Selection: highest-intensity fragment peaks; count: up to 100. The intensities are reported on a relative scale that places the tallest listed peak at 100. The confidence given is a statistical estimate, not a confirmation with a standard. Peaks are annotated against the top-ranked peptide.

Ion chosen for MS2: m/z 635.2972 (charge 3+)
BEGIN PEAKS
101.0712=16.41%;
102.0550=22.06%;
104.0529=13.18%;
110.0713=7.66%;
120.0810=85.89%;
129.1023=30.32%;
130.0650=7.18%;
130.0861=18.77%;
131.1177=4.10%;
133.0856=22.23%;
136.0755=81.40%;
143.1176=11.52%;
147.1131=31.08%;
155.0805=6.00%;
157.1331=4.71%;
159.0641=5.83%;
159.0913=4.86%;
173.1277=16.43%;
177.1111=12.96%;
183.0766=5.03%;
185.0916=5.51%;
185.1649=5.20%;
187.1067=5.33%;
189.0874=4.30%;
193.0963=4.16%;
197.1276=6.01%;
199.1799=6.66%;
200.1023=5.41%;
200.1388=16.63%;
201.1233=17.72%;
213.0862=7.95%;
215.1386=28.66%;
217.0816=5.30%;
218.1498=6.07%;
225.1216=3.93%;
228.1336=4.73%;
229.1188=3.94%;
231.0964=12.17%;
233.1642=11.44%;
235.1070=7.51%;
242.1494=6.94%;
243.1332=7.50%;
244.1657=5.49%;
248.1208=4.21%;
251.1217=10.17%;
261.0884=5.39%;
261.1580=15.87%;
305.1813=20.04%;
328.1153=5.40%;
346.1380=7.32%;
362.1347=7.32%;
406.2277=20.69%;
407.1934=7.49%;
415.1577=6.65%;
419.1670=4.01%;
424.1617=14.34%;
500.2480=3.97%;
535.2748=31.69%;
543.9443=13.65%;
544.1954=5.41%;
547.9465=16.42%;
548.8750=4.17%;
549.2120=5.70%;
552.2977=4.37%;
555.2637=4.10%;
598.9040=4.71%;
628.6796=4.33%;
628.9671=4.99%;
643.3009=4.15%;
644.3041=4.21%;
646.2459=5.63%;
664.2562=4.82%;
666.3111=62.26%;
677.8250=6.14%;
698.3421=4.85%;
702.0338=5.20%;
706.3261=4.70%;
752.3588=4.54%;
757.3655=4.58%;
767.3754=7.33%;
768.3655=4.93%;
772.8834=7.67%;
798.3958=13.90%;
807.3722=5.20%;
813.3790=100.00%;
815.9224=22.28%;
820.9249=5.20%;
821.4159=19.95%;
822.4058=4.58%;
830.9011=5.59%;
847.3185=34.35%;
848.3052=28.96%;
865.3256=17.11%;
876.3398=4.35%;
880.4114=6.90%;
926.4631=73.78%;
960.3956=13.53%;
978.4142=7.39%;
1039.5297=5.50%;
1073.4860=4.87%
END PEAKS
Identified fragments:
147.1131,y1
218.1498,y2
305.1813,y3
406.2277,y4
535.2748,y5
666.3111,y6
813.3790,y7
407.1934,y7++
926.4631,y8
200.1023,b2
664.2562,b6
865.3256,b8
978.4142,b9
129.1023,y1-H2O
130.0861,y1-NH3
200.1388,y2-H2O
201.1233,y2-NH3
183.0766,b2-NH3
346.1380,b3-NH3
646.2459,b6-H2O
847.3185,b8-H2O
848.3052,b8-NH3
960.3956,b9-H2O
1073.4860,b10-H2O
101.0712,a1
189.0874,int. TS
213.0862,int. ET-H2O
231.0964,int. ET
233.1642,int. LF-CO
235.1070,int. AY
261.0884,int. ME
261.1580,int. LF
362.1347,int. MET
102.0550,imm E
104.0529,imm M
120.0810,imm F
136.0755,imm Y
Possible identities:
* QAYADDNSLLFMETSAK - 0.99
Elemental formula: C82H126N20O30S; Monoisotopic mass: 1902.8669 Da; Mass error: +1.5 ppm; Explained intensity: 65%; Backbone bonds with an ion: 11 of 16; Measured neutral mass: 1902.870 Da

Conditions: Organism of origin: Homo sapiens. The sample: material: colorectal tissue, microdissected cells (FFPE); clinical group: normal mucosa. The data were collected using HCD fragmentation.